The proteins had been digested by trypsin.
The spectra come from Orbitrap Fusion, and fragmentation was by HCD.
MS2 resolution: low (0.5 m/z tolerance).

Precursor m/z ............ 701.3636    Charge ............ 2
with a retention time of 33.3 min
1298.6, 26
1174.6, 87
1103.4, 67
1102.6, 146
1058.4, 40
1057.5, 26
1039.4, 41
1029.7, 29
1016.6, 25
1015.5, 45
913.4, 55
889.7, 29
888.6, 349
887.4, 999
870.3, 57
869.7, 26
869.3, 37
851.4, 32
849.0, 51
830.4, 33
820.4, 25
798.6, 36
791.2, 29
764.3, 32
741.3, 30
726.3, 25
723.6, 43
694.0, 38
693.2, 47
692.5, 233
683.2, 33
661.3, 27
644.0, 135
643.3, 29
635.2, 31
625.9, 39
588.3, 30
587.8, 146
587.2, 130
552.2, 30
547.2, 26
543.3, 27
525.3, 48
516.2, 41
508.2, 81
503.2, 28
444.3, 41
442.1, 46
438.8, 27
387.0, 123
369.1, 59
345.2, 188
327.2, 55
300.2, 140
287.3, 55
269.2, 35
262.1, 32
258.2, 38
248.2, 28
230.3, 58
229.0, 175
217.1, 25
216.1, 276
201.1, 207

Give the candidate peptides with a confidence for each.
#1 DLASKPEGTGTPTK - firm

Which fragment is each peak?
248.2 y2, 345.2 y3, 503.2 y5, 661.3 y7, 887.4 y9, 444.3 y9^2+, 1015.5 y10, 508.2 y10^2+, 1102.6 y11, 587.8 y12^2+, 644.0 y13^2+, 229.0 b2, 300.2 b3, 387.0 b4, 741.3 b7, 1057.5 b11, 327.2 y3-18, 643.3 y7-18, 369.1 b4-18, 1039.4 b11-18, 201.1 a2, 692.5 precursor-18^2+, 888.6 y9 M+1, 1016.6 y10 M+1, 1103.4 y11 M+1

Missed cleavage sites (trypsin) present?
None were missed.

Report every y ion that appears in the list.
y2, y3, y5, y7, y9, y10, y11, y12 and y13.

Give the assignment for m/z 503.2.
You are looking at y5 at m/z 503.2, which corresponds to the last 5 residues (GTPTK), charge 1+.